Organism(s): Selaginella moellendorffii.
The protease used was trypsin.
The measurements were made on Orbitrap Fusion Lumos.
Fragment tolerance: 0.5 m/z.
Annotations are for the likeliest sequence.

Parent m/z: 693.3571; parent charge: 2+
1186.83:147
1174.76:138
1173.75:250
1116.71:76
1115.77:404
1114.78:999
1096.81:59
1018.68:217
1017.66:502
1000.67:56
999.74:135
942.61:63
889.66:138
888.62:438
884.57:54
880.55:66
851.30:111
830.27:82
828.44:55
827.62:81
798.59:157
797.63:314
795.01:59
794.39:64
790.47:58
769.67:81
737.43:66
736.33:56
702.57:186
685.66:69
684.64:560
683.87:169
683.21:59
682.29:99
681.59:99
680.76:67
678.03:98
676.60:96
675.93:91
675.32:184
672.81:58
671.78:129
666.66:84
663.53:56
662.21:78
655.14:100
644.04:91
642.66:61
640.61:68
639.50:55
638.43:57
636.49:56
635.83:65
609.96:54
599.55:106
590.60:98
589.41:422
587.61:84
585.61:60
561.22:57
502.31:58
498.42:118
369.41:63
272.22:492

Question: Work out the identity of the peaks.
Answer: 272.22 (y2) | 502.31 (y4) | 589.41 (y5) | 702.57 (y6) | 888.62 (y7) | 1017.66 (y8) | 1173.75 (y10) | 587.61 (y10 2+) | 644.04 (y11 2+) | 498.42 (b5) | 797.63 (b7) | 884.57 (b8) | 999.74 (b9) | 1114.78 (b10) | 1096.81 (b10-H2O) | 769.67 (a7) | 684.64 (prec-H2O 2+) | 590.60 (y5 iso1) | 798.59 (b7 iso1) | 889.66 (y7 iso1) | 1018.68 (y8 iso1) | 1115.77 (b10 iso1) | 1174.76 (y10 iso1)

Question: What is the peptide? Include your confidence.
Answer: VLGVEWISDDPR
Reliability: almost certain

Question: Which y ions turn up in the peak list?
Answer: y2, y4, y5, y6, y7, y8, y10 and y11.